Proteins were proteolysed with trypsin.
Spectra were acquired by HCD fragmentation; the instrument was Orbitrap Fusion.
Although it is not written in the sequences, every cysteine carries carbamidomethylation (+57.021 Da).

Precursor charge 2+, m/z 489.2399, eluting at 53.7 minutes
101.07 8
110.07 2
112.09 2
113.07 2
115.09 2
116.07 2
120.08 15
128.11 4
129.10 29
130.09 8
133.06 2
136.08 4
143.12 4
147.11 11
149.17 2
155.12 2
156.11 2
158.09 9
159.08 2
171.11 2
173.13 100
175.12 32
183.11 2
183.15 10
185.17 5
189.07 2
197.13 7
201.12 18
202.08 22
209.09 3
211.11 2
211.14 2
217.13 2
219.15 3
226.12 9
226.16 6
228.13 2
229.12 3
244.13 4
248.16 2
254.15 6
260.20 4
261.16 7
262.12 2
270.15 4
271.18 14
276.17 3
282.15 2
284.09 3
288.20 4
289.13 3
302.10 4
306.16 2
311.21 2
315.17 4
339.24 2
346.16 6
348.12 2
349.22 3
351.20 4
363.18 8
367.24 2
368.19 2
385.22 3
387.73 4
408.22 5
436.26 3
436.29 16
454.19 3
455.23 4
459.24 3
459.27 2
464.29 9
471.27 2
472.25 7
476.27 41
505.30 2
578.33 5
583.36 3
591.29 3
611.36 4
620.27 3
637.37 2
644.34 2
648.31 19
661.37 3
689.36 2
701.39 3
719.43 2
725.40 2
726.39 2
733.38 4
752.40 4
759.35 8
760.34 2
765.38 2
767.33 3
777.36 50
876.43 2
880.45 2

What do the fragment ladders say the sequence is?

Precursor m/z = 489.2399, charge = 2+, neutral mass = 976.465 Da.

The y series is read from the C-terminus and starts from water plus a proton (19.018):
y1 175.12: +156.10 = R
y2 306.16: +131.04 = M
y3 363.18: +57.02 = G
y4 476.27: +113.09 = L/I
y5 591.29: +115.02 = D
y6 648.31: +57.02 = G
y7 777.36: +129.05 = E
y8 876.43: +99.07 = V
Step from the final y ion to the whole peptide (MH+): 101.04 = T

With a calculated mass of 976.465 Da, TVEGDLGMR is the matched peptide. Telling L from I takes more than these masses.

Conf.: secure, 99%
Ion assignments:
175.12 → y1+
306.16 → y2+
363.18 → y3+
476.27 → y4+
591.29 → y5+
648.31 → y6+
777.36 → y7+
876.43 → y8+
201.12 → b2+
158.09 → y1-NH3+
289.13 → y2-NH3+
346.16 → y3-NH3+
459.24 → y4-NH3+
759.35 → y7-H2O+
183.11 → b2-H2O+
173.13 → a2+
143.12 → int LG-CO
171.11 → int LG
189.07 → int GM
211.11 → int VE-H2O
229.12 → int VE
284.09 → int EGD-H2O
302.10 → int EGD
112.09 → R-NH3 immonium